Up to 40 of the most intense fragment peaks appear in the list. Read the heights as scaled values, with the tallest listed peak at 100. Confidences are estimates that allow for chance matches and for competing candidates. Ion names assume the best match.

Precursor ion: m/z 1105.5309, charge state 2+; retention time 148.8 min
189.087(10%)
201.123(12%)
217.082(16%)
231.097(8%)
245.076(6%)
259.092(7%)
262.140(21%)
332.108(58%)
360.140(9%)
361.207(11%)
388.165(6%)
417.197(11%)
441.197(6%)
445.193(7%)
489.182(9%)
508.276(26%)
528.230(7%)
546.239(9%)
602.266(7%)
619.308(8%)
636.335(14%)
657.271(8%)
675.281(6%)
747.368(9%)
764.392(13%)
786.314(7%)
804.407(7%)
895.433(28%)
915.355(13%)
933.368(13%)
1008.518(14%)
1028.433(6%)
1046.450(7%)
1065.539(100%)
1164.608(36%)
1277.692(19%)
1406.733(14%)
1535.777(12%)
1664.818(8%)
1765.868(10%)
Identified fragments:
y9 1065.539
b3 332.108
y10 1164.608
y7 895.433
y4 508.276
y2 262.140
y11 1277.692
b2 217.082
y5 636.335
y12 1406.733
y8 1008.518
b8 933.368
b8-H2O 915.355
y6 764.392
y13 1535.777
y3 361.207
a4 417.197
y15 1765.868
a2 189.087
internal-TEEE 489.182
b5 546.239
y6-NH3 747.368
internal-TEE 360.140
internal-TE 231.097
b6-H2O 657.271
y14 1664.818
y5-NH3 619.308
b4 445.193
b9 1046.450
b7-H2O 786.314
b5-H2O 528.230
internal-EE 259.092
internal-MQQ 388.165
internal-ED 245.076
b9-H2O 1028.433
b6 675.281
Hits:
* SEDITEEELVGLMQQFVDK - 0.99
Modified residues: none
Theoretical neutral mass: 2209.0460 Da
Mass error: +0.6 ppm
Intensity explained: 95%
Bond coverage: 16 of 18
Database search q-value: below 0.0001
Source protein: carbonyl reductase (NADPH) (cbr1, A0A1L2DSA5)
Protein positions: 158-176
Species: Dicentrarchus labrax

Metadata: This one is from Dicentrarchus labrax. European seabass juveniles were fed plant-based diets with four dietary methionine levels (0.77%, 1%, 1.36% and 1.66% w/w; 1% is the reference diet) for 85 days in triplicate tanks. Liver proteomes of three fish per tank (nine per diet) were compared by label-free shotgun proteomics to assess the hepatic response to methionine supplementation. Sample details: material: liver; time: 85 days of feeding. Enzymatic digestion was performed using trypsin. The experiment used Q Exactive as its mass spectrometer.